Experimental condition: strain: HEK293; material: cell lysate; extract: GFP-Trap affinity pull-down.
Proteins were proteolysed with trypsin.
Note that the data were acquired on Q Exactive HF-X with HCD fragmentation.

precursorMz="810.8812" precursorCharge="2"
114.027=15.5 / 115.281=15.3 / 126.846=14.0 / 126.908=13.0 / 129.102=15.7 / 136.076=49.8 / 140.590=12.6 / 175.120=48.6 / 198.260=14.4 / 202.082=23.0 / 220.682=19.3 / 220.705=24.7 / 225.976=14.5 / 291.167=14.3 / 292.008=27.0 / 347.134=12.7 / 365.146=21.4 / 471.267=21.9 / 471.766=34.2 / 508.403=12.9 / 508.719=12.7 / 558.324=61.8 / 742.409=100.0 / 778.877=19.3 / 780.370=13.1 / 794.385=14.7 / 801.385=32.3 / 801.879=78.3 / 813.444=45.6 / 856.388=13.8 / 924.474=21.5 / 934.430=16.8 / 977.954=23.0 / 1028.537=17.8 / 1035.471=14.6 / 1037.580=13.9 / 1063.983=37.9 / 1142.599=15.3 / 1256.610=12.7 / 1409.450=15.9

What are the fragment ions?
ion	m/z
y3 +GSK	291.17
y6 +PGL	558.32
y8 +PS	742.41
y9 +A	813.44
y11 +SQ	1028.54
y13 +NN	1256.61
b2 +NS	202.08
b3 +Y	365.15
y1-H2O	129.10
y10-NH3	924.47
b3-H2O	347.13
p-H2O^2+	801.88
Imm-Y	136.08

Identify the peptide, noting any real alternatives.
NSYNNSQAPSPGLGSK
Posterior probability: 99%

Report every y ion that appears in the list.
y3, y6, y8, y9, y11 and y13.